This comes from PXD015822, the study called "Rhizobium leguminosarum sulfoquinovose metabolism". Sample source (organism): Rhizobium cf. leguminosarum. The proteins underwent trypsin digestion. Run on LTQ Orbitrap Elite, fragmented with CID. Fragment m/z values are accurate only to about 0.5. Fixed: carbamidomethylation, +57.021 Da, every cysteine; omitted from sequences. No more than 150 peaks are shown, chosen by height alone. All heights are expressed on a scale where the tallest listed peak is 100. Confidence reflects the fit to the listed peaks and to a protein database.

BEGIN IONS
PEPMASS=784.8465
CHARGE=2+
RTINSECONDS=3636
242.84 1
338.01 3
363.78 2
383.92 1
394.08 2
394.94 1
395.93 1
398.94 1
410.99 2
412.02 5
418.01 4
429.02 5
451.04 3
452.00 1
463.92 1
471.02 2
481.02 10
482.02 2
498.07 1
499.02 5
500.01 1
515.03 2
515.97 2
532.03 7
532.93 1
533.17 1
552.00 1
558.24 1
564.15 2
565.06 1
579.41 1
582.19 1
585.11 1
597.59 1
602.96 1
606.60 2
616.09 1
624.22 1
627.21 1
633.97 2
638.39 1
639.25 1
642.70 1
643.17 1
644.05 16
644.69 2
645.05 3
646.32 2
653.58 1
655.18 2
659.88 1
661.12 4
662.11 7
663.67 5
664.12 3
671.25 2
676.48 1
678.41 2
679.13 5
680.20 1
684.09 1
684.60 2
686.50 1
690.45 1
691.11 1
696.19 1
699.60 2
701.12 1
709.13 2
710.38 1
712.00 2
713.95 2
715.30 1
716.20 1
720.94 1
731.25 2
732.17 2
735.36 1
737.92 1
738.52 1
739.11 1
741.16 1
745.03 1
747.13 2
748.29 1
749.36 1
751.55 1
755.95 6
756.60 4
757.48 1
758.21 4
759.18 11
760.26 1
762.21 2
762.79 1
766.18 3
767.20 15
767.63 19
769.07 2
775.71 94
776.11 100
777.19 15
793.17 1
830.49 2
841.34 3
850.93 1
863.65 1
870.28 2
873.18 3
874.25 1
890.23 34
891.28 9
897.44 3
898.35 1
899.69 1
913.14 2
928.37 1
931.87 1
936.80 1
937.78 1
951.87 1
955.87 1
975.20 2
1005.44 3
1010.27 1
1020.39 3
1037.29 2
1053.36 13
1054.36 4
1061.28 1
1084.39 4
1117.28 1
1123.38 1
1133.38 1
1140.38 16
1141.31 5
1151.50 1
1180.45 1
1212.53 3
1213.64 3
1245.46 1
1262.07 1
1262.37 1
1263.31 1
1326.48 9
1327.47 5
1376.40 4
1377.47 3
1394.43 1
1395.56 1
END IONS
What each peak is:
418.01	y3 +QDR
532.03	y4 +N
890.23	y7 +NPF
1053.36	y8 +Y
1140.38	y9 +S
1326.48	y10 +W
663.67	y10++
429.02	b3 +QNW
515.03	y4-NH3
758.21	y6-H2O
759.18	y6-NH3
412.02	b3-NH3
499.02	b4-NH3
1020.39	b8-NH3
1376.40	b11-H2O
775.71	p-H2O++
500.01	b4-NH3 iso1
532.93	y4 iso1
760.26	y6-NH3 iso1
891.28	y7 iso1
1054.36	y8 iso1
1141.31	y9 iso1
1327.47	y10 iso1
Ranked matches:
  QNWSYNPFNQDR (prob. 0.99)
Theoretical neutral mass: 1567.6804 Da | Backbone bonds with an ion: 6 of 11 | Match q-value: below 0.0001